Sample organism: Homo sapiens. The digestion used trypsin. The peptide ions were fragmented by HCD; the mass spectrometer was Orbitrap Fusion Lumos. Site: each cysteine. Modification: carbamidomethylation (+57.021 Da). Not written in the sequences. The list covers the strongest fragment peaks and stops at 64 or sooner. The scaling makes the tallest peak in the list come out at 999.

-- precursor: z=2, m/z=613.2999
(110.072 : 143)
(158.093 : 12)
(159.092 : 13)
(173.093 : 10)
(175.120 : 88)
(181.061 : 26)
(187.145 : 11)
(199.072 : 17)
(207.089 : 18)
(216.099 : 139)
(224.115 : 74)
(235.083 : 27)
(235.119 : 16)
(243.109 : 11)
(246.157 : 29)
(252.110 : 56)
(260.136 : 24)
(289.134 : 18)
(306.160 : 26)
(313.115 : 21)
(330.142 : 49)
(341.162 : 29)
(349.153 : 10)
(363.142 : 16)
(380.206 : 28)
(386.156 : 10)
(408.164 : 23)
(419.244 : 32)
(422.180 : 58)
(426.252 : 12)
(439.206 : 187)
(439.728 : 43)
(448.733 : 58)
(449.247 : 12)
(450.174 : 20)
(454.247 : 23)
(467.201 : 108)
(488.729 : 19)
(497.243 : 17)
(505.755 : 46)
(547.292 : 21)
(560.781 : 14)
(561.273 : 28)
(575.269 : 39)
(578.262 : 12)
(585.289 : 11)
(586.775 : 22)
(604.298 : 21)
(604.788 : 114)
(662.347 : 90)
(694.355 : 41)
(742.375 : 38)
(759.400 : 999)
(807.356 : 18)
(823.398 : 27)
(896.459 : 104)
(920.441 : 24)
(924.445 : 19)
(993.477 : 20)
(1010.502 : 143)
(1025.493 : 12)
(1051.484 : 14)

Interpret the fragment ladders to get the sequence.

The precursor has m/z 613.2999 and charge 2+, which gives a neutral mass of 1224.585 Da.

Reading from the C-terminal end, the y series starts at water plus a proton (19.018):
y1 175.120: +156.102 = R
y2 306.160: +131.040 = M
y3 419.244: +113.084 = L/I
y5 662.347: +243.103 = a gap, perhaps D + K, or D + Q, or E + N, or G + W
y6 759.400: +97.053 = P
y7 896.459: +137.059 = H
y8 1010.502: +114.043 = N
MH+ exceeds the last y ion by 215.09, corresponding to a gap, perhaps N + T, or Q + S

b ions, from the N-terminus, starting at a proton (1.007):
b2 216.099: +215.092 = a gap, perhaps N + T, or Q + S
b3 330.142: +114.043 = N
b4 467.201: +137.059 = H
b 807.356: +340.155 = an open gap
b 920.441: +113.085 = L/I
b 1051.484: +131.043 = M
Beyond the last b ion, up to the whole peptide (MH+, less water): 156.10 = R

Combined: <215.092>NHP<243.103>LMR. These steps give only the mass of each gap. L is written for L/I.

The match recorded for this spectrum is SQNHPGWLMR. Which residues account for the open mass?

SQ accounts for the 215.092 gap (calc. 215.091).
GW accounts for the 243.103 gap (calc. 243.101).
The peptide's calculated mass is 1224.582 Da.

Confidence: 0.99
Assigned peaks: 110.07 = Imm-H; 158.09 = y1-NH3; 159.09 = Imm-W; 175.12 = y1; 199.07 = b2-NH3; 216.10 = b2; 224.12 = int NH-CO; 235.12 = int HP; 243.11 = int QN; 252.11 = int NH; 289.13 = y2-NH3; 306.16 = y2; 313.12 = b3-NH3; 330.14 = b3; 341.16 = int PGW; 380.21 = y6++; 419.24 = y3; 439.21 = a4; 448.73 = y7++; 450.17 = b4-NH3; 454.25 = int PGWL; 467.20 = b4; 497.24 = y8-NH3++; 505.76 = y8++; 561.27 = y9-NH3++; 585.29 = int PGWLM; 604.30 = parent-H2O++; 604.79 = parent-NH3++; 662.35 = y5; 742.38 = y6-NH3; 759.40 = y6; 807.36 = b7; 896.46 = y7; 920.44 = b8; 993.48 = y8-NH3; 1010.50 = y8; 1051.48 = b9
Probably mixed in: EATTEFSVDAR, 2+, precursor 613.29. Ions: 246.16 = y2; 694.36 = y6; 823.40 = y7; 924.45 = y8; 1025.49 = y9